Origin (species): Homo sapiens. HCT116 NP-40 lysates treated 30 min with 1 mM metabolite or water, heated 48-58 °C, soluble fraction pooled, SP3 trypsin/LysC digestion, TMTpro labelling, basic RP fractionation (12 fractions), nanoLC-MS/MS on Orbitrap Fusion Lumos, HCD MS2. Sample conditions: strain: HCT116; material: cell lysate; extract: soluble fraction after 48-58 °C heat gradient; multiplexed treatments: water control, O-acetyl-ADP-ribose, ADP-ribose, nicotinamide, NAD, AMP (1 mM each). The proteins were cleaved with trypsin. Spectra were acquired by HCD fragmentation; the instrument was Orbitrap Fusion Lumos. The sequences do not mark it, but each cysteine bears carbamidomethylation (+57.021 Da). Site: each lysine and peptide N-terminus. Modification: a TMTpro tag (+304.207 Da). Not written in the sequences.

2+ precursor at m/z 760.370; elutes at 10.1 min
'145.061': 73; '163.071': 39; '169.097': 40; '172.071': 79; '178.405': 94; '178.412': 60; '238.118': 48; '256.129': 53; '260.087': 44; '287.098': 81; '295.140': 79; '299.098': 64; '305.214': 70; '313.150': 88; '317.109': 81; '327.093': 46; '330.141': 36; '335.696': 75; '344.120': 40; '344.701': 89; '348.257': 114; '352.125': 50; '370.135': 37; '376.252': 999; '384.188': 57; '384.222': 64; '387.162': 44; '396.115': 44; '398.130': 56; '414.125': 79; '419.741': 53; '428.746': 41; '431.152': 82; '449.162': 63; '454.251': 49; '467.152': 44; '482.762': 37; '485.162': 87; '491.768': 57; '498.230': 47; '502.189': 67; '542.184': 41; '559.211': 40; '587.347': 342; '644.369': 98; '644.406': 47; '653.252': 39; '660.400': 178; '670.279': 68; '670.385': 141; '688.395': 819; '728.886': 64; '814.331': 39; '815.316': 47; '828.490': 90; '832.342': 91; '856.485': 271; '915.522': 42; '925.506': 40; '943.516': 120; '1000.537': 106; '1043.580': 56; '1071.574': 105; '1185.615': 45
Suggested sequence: APNTPASGANGDGS [confident]
Modifications: only the fixed ones | Backbone bonds with an ion: 9 of 13 | From protein: Protease 1 (P15636) | Organism: Achromobacter lyticus | Termini: one end was not made by the enzyme | Residues whose order the peaks leave open: P2-N3, P5-A6, G11-D12, G13-S14
Peaks accounted for: 145.061 y2-H2O+, 163.071 y2+, 169.097 internal PA, 172.071 internal NG, 238.118 internal PAS-H2O, 256.129 internal PAS, 260.087 y3-H2O+, 287.098 internal NGD, 295.140 internal PNT-H2O, 305.214 intact tag, 313.150 internal PNT, 317.109 y4-H2O+, 330.141 internal SGAN, 344.120 internal NGDG, 348.257 a1+, 376.252 b1+, 384.188 internal NTPA, 431.152 y5-H2O+, 449.162 y5+, 498.230 internal PASGAN, 502.189 y6-H2O+, 559.211 y7-H2O+, 587.347 b3+, 660.400 a4+, 670.385 b4-H2O+, 688.395 b4+, 814.331 y10-H2O+, 815.316 y10-NH3+, 828.490 a6+, 832.342 y10+, 856.485 b6+, 915.522 a7+, 925.506 b7-H2O+, 943.516 b7+, 1000.537 b8+, 1043.580 a9+, 1071.574 b9+, 1185.615 b10+